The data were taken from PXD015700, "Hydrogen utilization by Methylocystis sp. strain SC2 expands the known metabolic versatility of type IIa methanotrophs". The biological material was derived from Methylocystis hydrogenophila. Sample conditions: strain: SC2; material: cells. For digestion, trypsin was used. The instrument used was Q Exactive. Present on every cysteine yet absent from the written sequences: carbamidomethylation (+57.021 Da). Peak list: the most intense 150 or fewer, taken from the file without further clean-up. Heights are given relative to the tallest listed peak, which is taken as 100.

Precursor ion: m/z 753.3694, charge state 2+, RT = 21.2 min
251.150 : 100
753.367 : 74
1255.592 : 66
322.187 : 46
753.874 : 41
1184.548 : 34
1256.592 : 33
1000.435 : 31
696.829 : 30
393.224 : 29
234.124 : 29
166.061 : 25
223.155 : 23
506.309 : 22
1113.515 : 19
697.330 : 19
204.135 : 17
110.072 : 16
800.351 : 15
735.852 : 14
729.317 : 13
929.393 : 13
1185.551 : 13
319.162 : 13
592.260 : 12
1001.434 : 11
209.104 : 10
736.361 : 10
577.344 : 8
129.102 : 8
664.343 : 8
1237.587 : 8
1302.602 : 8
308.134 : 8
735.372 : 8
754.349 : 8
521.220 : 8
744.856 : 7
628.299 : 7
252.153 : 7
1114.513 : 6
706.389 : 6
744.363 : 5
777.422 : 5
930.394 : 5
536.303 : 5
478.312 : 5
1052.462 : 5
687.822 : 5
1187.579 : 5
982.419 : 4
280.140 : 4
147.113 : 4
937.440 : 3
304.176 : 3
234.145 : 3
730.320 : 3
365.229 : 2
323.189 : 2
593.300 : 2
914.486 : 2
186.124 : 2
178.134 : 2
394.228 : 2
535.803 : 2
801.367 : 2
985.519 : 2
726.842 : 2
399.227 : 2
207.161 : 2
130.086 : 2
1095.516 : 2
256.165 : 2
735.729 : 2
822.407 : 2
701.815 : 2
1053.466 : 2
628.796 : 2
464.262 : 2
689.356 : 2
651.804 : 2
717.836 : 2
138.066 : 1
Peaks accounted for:
- y1, 147.113
- y2, 204.135
- y3, 319.162
- y5, 521.220
- y6, 592.260
- y7, 729.317
- y8, 800.351
- y9, 929.393
- y10, 1000.435
- y11, 1113.515
- y12, 1184.548
- y13, 1255.592
- y13++, 628.299
- y14++, 696.829
- b2, 251.150
- b3, 322.187
- b4, 393.224
- b5, 506.309
- b6, 577.344
- b7, 706.389
- b8, 777.422
- b9, 914.486
- b10, 985.519
- b12, 1187.579
- b13, 1302.602
- b13++, 651.804
- y1-H2O, 129.102
- y1-NH3, 130.086
- y2-H2O, 186.124
- y10-H2O, 982.419
- y11-H2O, 1095.516
- y13-H2O, 1237.587
- y14-H2O++, 687.822
- b3-H2O, 304.176
- a2, 223.155
- a4, 365.229
- a5, 478.312
- parent-H2O++, 744.363
- parent-NH3++, 744.856
- parent++, 753.367
- int(HA), 209.104
- int(AAL), 256.165
- int(HAA), 280.140
- immonium H, 110.072
- b2 13C, 252.153
- b3 13C, 323.189
- b4 13C, 394.228
- y13++ 13C, 628.796
- y14++ 13C, 697.330
- y7 13C, 730.320
- parent++ 13C, 753.874
- y9 13C, 930.394
- y10 13C, 1001.434
- y11 13C, 1114.513
- y12 13C, 1185.551
- y13 13C, 1256.592
Candidates, best first:
- LHAALAEAHASDDGK: 0.99
Modified residues: none | Monoisotopic mass: 1504.7270 Da | Mass error: -1.8 ppm | Share of listed intensity explained: 85% | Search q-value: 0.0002 | Neutral mass: 1504.724 Da | Stretches of unproven order: S11-D12